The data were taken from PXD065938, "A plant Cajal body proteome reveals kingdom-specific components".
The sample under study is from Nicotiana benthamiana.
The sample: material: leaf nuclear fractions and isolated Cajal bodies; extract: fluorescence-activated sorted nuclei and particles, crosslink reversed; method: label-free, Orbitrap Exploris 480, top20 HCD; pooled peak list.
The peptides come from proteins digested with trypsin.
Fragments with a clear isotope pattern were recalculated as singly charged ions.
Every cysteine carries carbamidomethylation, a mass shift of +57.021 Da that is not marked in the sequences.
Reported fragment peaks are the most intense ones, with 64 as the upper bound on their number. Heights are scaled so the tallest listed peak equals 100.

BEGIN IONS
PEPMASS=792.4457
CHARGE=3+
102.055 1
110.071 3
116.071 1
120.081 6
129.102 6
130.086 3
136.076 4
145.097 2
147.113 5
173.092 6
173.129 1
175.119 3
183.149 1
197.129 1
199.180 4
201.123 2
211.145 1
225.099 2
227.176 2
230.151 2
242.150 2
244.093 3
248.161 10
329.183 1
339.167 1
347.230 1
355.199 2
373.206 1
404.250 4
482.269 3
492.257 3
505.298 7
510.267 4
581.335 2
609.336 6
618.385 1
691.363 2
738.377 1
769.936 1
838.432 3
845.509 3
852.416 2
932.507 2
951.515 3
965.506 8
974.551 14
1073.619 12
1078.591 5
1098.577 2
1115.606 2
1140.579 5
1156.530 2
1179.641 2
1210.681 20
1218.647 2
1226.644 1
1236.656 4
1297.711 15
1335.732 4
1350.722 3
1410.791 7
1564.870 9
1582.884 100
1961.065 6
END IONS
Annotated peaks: y1 175.119, y12 1350.722, y17++ 932.507, y18 1961.065, b2 227.176, a2 199.180, Imm-H 110.071, Imm-F 120.081
Top hit: LITSPPVAVFPHPLASDLTFPR - 0.60; TAVGASAVSGIGLLVVAGVMYQRR - 0.05
More than one peptide fits the precursor and some of the fragments.
Measured neutral mass: 2374.315 Da